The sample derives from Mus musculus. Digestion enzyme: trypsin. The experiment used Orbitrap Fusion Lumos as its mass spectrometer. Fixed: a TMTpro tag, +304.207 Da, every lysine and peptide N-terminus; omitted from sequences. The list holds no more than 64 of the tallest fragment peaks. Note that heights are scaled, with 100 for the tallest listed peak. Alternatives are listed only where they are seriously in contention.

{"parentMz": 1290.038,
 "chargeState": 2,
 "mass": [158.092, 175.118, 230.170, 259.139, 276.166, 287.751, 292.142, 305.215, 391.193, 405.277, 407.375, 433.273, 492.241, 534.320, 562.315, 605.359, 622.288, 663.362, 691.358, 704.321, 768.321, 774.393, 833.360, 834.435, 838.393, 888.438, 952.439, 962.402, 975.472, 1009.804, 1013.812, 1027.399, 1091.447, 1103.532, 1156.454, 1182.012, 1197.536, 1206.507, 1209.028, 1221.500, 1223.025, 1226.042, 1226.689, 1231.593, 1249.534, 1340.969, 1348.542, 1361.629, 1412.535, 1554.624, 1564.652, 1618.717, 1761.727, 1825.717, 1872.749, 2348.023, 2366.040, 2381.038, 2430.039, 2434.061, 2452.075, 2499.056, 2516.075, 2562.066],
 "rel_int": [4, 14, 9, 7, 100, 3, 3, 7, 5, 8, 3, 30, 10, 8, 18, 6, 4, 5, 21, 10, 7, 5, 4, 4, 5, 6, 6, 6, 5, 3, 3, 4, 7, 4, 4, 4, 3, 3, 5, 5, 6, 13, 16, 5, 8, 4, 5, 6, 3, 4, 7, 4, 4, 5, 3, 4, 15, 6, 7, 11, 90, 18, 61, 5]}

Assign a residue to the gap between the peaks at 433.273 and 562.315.
Measured gap 129.042 versus residue mass 129.043: a match to glutamate (E).

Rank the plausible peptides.
QEEM(ox)NSQQEEEEM(ox)ETDTR
P(correct): 99%

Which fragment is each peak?
158.092,y_1-NH3
175.118,y_1
259.139,y_2-NH3
276.166,y_2
305.215,tag ion
391.193,y_3
405.277,a_1
433.273,b_1
492.241,y_4
534.320,a_2
562.315,b_2
663.362,a_3
691.358,b_3
704.321,y_6-CH4SO
768.321,y_6
774.393,b_4-CH4SO
833.360,y_7-CH4SO
838.393,b_4
888.438,b_5-CH4SO
952.439,b_5
962.402,y_8-CH4SO
975.472,b_6-CH4SO
1091.447,y_9-CH4SO
1103.532,b_7-CH4SO
1231.593,b_8-CH4SO
1348.542,y_11-CH4SO
1412.535,y_11
1618.717,b_11-CH4SO